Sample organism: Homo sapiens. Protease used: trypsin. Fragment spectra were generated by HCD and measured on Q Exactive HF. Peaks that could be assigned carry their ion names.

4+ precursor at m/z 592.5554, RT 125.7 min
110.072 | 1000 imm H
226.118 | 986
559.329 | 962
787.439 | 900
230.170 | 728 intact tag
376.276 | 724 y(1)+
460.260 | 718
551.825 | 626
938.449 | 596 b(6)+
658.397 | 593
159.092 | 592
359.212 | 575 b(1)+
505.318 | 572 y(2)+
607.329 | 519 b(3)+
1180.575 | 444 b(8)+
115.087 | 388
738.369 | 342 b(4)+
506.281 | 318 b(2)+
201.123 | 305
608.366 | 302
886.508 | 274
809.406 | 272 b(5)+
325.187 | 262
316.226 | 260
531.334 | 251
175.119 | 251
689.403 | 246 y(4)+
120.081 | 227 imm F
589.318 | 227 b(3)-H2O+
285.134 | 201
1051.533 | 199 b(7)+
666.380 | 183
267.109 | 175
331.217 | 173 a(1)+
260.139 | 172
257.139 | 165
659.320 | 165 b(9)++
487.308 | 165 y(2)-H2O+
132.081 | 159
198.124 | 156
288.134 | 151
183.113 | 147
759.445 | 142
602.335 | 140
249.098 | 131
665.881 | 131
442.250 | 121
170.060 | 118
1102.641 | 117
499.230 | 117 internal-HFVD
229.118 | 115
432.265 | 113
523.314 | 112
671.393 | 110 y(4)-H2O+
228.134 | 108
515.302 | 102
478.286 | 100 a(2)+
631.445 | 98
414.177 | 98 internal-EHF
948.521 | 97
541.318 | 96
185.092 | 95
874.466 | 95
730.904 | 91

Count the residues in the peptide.
It contains 16 residues.

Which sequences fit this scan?
[+229.1629]-EFTMAEIEHFVDPSEK[+229.1629], probability 0.99

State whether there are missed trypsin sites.
Count: 0.

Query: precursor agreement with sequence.
Expected m/z 592.5540; deviation +2.3 ppm.

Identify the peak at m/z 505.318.
The peak at m/z 505.318 comes from y(2)+, that is, the last 2 residues (EK), charge 1+.

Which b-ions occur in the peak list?
b1, b2, b3, b4, b5, b6, b7, b8 and b9.